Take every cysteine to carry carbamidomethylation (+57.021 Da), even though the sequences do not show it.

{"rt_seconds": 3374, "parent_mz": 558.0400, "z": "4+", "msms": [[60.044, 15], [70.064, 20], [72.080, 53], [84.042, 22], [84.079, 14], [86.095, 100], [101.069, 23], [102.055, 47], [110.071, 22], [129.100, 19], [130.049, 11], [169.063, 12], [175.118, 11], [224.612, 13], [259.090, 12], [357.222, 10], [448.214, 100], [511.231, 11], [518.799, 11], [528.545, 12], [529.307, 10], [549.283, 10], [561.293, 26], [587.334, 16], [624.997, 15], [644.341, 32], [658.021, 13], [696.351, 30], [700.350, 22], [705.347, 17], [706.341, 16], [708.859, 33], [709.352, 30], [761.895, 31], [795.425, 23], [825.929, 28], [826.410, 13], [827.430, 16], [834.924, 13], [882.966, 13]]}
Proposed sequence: EEVKVEVEDDRVLQISGER (strong, 90%)
PTMs: none
Calculated mass: 2228.1285 Da
Share of listed intensity explained: 72%
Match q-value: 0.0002
Observed mass: 2228.131 Da
Fragment assignments: 175.118 = y1 | 448.214 = y4 | 224.612 = y4++ | 561.293 = y5 | 529.307 = y9++ | 644.341 = y11++ | 708.859 = y12++ | 259.090 = b2 | 834.924 = b14++ | 700.350 = y12-NH3++ | 696.351 = b6-H2O | 795.425 = b7-H2O | 705.347 = b12-H2O++ | 761.895 = b13-H2O++ | 825.929 = b14-H2O++ | 826.410 = b14-NH3++ | 882.966 = b15-NH3++ | 102.055 = a1 | 60.044 = Imm-S | 72.080 = Imm-V | 84.079 = Imm-K-NH3 | 86.095 = Imm-L/I | 101.069 = Imm-Q

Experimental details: The biological source of the sample is Morus alba. Recorded for this sample: material: suspension culture cells; extract: total protein, phenol extraction, tryptic digest. For digestion, trypsin was used. Measured on 6550 iFunnel Q-TOF LC/MS (CID).